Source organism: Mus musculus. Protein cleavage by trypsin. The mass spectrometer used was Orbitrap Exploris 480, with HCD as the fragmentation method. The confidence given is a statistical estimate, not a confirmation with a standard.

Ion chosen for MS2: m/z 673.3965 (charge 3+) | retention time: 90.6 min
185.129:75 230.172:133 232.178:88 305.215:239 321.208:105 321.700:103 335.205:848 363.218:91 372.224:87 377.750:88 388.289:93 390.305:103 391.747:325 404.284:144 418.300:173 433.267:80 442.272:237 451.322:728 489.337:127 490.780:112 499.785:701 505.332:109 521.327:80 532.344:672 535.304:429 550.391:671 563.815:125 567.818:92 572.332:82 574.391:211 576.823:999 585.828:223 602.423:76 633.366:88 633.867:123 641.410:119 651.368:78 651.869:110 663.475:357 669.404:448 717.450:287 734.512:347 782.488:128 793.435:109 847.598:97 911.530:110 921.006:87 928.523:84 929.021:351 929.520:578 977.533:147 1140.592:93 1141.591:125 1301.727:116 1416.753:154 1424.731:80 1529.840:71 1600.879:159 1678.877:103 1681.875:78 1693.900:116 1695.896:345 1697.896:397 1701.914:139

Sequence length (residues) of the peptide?
The peptide has 12 residues.

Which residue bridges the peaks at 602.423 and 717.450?
For a gap of 115.027, the match is aspartate (D), with residue mass 115.027.

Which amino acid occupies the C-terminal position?
Residue: lysine (K).

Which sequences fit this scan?
* (tmtpro)-LALDMEISAYRK(tmtpro), probability 0.99

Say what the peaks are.
305.215 cleaved tag
390.305 a1
418.300 b1
451.322 y1
489.337 b2
521.327 y6²⁺
602.423 b3
651.368 y8²⁺
651.869 y8²⁺ isotope
717.450 b4
911.530 y5-NH3
977.533 b6
1301.727 y8
1416.753 y9
1529.840 y10
1600.879 y11

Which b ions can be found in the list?
b1, b2, b3, b4 and b6.

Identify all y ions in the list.
y1, y6, y8, y9, y10 and y11.

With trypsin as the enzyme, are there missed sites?
After R11; 1 in total.